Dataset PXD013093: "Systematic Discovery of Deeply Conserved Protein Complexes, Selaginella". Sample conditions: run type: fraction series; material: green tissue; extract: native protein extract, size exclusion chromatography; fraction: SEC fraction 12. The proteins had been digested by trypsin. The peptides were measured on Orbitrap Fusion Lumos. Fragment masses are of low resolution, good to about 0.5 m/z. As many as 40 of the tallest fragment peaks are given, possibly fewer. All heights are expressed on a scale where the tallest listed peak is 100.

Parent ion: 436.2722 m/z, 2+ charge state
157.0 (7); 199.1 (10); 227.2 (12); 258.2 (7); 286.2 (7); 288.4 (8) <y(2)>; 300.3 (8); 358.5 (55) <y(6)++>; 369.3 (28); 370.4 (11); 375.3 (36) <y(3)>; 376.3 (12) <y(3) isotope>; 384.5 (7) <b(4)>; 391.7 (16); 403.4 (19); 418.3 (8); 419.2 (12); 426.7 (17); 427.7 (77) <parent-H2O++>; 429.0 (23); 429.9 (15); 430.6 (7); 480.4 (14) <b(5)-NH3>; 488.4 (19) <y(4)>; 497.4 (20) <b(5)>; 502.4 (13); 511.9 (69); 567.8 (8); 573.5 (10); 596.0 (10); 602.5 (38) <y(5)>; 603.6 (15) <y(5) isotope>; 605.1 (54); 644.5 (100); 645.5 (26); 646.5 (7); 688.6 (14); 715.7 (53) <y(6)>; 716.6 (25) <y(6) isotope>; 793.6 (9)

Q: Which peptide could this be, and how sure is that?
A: GVLNLSIR
Estimated probability: 99%
Other contenders: none close

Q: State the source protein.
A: C2 domain-containing protein (SELMODRAFT_443351, D8S0M5), residues 128 to 135 (shared; other genes: 1).

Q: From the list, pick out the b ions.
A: b4 and b5.

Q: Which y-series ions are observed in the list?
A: y2, y3, y4, y5 and y6.